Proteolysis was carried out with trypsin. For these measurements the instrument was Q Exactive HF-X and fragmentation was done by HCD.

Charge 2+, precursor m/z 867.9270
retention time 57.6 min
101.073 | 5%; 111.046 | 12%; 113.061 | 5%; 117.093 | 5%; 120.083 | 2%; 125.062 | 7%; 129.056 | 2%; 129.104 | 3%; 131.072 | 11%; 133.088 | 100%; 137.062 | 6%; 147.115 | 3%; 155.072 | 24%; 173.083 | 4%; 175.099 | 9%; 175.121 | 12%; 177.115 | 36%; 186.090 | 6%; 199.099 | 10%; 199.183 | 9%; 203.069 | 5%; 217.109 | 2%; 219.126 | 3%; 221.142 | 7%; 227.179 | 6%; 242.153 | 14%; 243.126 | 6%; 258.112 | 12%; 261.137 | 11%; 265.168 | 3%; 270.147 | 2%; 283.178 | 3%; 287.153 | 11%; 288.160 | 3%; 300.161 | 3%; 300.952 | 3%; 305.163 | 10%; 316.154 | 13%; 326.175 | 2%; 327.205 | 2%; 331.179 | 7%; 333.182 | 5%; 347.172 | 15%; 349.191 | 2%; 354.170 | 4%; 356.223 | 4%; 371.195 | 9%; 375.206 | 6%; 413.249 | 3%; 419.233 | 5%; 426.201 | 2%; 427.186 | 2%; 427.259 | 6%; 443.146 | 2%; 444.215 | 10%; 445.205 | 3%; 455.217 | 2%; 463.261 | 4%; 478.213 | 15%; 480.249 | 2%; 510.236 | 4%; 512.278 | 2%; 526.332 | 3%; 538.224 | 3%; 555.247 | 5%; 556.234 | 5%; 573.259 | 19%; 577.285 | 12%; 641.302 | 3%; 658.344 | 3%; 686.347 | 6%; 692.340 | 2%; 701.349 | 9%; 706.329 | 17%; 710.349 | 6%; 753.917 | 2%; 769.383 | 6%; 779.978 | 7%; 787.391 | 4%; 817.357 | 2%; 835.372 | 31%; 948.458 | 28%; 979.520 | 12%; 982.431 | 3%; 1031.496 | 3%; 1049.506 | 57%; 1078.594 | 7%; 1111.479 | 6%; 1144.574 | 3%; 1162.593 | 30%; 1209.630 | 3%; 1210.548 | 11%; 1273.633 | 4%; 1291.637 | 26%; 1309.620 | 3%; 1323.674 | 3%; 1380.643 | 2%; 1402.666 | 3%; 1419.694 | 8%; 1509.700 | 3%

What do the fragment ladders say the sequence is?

Precursor m/z 867.9270 at 2+ works out to 1733.839 Da neutral mass.

Series: y; read from: C-terminus; start: water plus a proton (19.018):
y1 175.121: +156.103 = R
y3 347.172: +172.051 = a gap that fits D + G (order open)
y4 478.213: +131.041 = M
y5 577.285: +99.072 = V
y6 706.329: +129.044 = E
y7 835.372: +129.043 = E
y8 948.458: +113.086 = L/I
y9 1049.506: +101.048 = T
y10 1162.593: +113.087 = L/I
y11 1291.637: +129.044 = E
y12 1419.694: +128.057 = Q
What is left from the last y ion to MH+: 315.15 = a stretch that the mass alone does not identify

In the b series, reading runs from the N-terminus and begins at a proton (1.007):
b2 203.069: +202.062 = a gap that fits A + M, or D + S (order open)
b3 316.154: +113.085 = L/I
b4 444.215: +128.061 = Q
b5 573.259: +129.044 = E
b6 686.347: +113.088 = L/I
b7 787.391: +101.044 = T

Combined: [202.062]LQELTLEEVM[172.051]R. These steps give only the mass of each gap. Read L as L or I.

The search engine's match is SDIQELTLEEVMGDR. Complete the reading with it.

SD accounts for the 202.062 gap (calc. 202.059).
GD accounts for the 172.051 gap (calc. 172.048).
Total: 1733.814 Da calculated, 1733.839 Da from the precursor.

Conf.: almost certain, 99%
Peak assignments:
175.12  y1
347.17  y3
478.21  y4
577.29  y5
706.33  y6
835.37  y7
948.46  y8
1049.51  y9
1162.59  y10
1291.64  y11
1419.69  y12
710.35  y12++
203.07  b2
316.15  b3
444.22  b4
573.26  b5
686.35  b6
787.39  b7
817.36  y7-H2O
1031.50  y9-H2O
1144.57  y10-H2O
1273.63  y11-H2O
1402.67  y12-NH3
701.35  y12-H2O++
426.20  b4-H2O
427.19  b4-NH3
555.25  b5-H2O
556.23  b5-NH3
769.38  b7-H2O
288.16  a3
242.15  internal IQ
258.11  internal QE
371.20  internal IQE
101.07  immonium Q
Probable second peptide in the scan: ANLNNMVIGVTEGFEK/2 at m/z 868.45, with y1 147.12, b2 186.09, y4 480.25, y9 979.52, y10 1078.59, y11 1209.63, y12 1323.67